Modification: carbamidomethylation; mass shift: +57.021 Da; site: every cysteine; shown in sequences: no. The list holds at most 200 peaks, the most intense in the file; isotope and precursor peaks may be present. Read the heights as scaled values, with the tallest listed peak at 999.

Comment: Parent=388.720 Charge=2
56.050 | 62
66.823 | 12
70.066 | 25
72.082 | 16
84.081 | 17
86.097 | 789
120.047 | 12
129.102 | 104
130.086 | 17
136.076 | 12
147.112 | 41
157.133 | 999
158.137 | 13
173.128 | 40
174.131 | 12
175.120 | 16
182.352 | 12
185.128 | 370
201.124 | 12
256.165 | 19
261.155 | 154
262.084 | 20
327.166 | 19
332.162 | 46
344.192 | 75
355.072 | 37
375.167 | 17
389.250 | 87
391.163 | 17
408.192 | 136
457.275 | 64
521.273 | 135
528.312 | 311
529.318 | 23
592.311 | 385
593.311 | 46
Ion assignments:
  147.11 y1 +K
  261.16 y2 +N
  408.19 y3 +M(+15.99)
  521.27 y4 +L
  592.31 y5 +A
  185.13 b2 +AL
  256.17 b3 +A
  129.10 y1-H2O
  130.09 y1-NH3
  344.19 y3-CH4SO
  391.16 y3-NH3
  457.28 y4-CH4SO
  528.31 y5-CH4SO
  157.13 a2
  262.08 int M(+15.99)N
  332.16 int ALM(+15.99)
  375.17 int LM(+15.99)N
  84.08 imm(K-NH3)
  86.10 imm(L/I)
  158.14 a2 iso1
  529.32 y5-CH4SO iso1
  593.31 y5 iso1
What it could be:
1. ALALM(+15.99)NK (confidence 99%)
Modified residues: oxidation on M5 | Molecular formula: C33H61N9O10S | Calculated monoisotopic mass: 775.4262 Da | Share of listed intensity explained: 91% | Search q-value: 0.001 | Order not shown by the fragments: A1-L2

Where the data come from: Cleavage enzyme: trypsin. Measurements were performed with Q Exactive Plus as the instrument.